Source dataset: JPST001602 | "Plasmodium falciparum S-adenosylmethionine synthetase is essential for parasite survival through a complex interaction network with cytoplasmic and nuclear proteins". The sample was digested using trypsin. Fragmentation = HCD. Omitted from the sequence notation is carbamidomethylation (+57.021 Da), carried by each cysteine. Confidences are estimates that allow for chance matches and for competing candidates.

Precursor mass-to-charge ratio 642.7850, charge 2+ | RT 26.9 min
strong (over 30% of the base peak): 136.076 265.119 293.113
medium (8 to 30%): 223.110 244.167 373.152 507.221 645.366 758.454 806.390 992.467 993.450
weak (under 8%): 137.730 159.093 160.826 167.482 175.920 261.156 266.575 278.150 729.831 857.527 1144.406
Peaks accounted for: 278.150 (y2) | 507.221 (y4) | 806.390 (y6) | 992.467 (y8) | 293.113 (b2) | 265.119 (a2) | 373.152 (int GEW) | 136.076 (imm(Y)) | 159.093 (imm(W))
Proposed sequence: YEGEWINDMK, probability 0.90
Calculated mass: 1283.5492 Da; Mass error: +4.8 ppm; Cleavages seen: 4 of 9; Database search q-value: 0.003